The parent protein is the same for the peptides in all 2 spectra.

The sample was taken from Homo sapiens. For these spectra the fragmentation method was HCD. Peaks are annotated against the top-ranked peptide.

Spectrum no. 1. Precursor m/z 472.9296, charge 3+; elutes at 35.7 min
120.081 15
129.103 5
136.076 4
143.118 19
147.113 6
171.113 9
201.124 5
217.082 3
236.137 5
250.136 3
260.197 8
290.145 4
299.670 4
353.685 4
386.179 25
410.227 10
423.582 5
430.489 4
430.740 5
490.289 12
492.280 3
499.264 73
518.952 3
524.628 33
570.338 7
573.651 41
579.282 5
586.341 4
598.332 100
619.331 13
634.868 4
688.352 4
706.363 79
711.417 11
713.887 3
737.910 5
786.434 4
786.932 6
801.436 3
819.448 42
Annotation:
- 147.113: y1 +K
- 260.197: y2 +L
- 490.289: y4 +TE
- 619.331: y5 +E
- 706.363: y6 +S
- 353.685: y6++
- 819.448: y7 +I
- 410.227: y7++
- 386.179: b3 +RND
- 499.264: b4 +L
- 250.136: b4++
- 598.332: b5 +V
- 299.670: b5++
- 711.417: b6 +I
- 129.103: y1-H2O
- 688.352: y6-H2O
- 801.436: y7-H2O
- 570.338: a5
- 201.124: IS internal
- 217.082: SE internal
Assignment: RNDLVISETELK
Confidence: 0.99

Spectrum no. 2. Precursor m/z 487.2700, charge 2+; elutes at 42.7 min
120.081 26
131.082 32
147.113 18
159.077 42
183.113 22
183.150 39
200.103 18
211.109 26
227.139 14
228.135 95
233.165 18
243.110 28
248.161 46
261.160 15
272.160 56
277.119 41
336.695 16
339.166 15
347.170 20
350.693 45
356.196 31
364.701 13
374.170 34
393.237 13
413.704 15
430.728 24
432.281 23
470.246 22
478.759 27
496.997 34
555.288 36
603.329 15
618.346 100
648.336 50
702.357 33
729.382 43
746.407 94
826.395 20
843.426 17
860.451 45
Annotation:
- 147.113: y1 +K
- 248.161: y2 +T
- 432.281: y4 +AI
- 618.346: y6 +GE
- 746.407: y7 +Q
- 860.451: y8 +N
- 430.728: y8++
- 228.135: b2 +LN
- 356.196: b3 +Q
- 272.160: y5-H2O++
- 729.382: y7-NH3
- 364.701: y7-H2O++
- 843.426: y8-NH3
- 211.109: b2-NH3
- 339.166: b3-NH3
- 478.759: p-NH3++
- 243.110: NQ internal
Assignment: LNQGEAITK
Confidence: 0.99

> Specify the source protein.
Adenylyl cyclase-associated protein 2 (CAP2, P40123).

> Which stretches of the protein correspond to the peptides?
LNQGEAITK (267-275), RNDLVISETELK (340-351).

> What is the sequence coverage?
A total of 21 of 477 residues (4%).